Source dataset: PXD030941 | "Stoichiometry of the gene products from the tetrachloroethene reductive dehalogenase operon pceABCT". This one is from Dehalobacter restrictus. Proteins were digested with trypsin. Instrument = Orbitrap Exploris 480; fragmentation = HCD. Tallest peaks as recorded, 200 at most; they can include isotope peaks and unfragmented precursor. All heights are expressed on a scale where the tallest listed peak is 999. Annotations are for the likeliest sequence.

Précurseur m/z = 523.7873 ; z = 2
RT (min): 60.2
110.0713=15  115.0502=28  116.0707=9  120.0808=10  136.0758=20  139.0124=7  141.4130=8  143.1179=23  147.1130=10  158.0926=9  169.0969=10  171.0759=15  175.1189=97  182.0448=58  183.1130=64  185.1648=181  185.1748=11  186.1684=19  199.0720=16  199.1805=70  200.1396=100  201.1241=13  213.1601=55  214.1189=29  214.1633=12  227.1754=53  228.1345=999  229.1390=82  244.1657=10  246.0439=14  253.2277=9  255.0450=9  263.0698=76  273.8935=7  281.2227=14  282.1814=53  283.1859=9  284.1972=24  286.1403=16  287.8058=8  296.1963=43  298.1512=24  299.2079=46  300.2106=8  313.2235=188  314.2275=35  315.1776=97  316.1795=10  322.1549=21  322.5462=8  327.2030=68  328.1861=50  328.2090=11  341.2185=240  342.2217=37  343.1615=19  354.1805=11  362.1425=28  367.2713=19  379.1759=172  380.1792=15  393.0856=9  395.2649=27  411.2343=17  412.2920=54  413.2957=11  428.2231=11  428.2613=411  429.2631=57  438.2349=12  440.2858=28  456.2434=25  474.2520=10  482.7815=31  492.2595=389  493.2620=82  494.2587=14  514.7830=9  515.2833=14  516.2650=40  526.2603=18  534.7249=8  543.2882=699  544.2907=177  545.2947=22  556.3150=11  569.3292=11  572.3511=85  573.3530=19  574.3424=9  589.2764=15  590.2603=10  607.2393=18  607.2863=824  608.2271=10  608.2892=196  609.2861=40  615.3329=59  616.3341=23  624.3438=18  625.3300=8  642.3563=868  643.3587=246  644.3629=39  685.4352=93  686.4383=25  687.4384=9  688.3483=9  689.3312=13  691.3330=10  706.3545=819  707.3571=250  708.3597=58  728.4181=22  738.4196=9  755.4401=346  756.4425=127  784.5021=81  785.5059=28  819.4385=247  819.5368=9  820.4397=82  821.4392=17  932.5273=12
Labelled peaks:
y(1)	175.12
y(2)	322.15
y(3)	379.18
y(4)	492.26
y(5)	607.29
y(6)	706.35
y(7)	819.44
y(8)	932.53
b(2)	115.05
b(3)	228.13
b(4)	341.22
b(5)	440.29
y(1)-NH3	158.09
y(3)-CH4SO	315.18
y(4)-CH4SO	428.26
y(4)-H2O	474.25
y(5)-CH4SO	543.29
y(5)-H2O	589.28
y(5)-NH3	590.26
y(6)-CH4SO	642.36
y(6)-H2O	688.35
y(6)-NH3	689.33
y(7)-CH4SO	755.44
a(3)	200.14
a(4)	313.22
a(5)	412.29
prec-H2O^2+	514.78
LV-CO internal	185.16
LL-CO internal	199.18
LV internal	213.16
LL internal	227.18
GLL internal	284.20
DLG internal	286.14
LVD internal	328.19
LV-CO internal 13C	186.17
LV internal 13C	214.16
b(3) 13C	229.14
a(4) 13C	314.23
y(3)-CH4SO 13C	316.18
b(4) 13C	342.22
y(3) 13C	380.18
a(5) 13C	413.30
y(4)-CH4SO 13C	429.26
y(4) 13C	493.26
y(5)-CH4SO 13C	544.29
y(5)-CH4SO 13C2	545.29
y(5) 13C	608.29
y(6)-CH4SO 13C	643.36
y(6)-CH4SO 13C2	644.36
y(6) 13C	707.36
y(6) 13C2	708.36
y(7)-CH4SO 13C	756.44
y(7) 13C	820.44
y(7) 13C2	821.44
Candidate: GGLLVDLGM(ox)R (high)
Precursor mass error: +1.0 ppm
Backbone bonds with an ion: 8 of 9
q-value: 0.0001
From protein: 4-hydroxy-3-methylbut-2-enyl diphosphate reductase (ispH, A0A857DK34)
Location: 411-420
Organism: Dehalobacter restrictus
Neutral mass: 1045.560 Da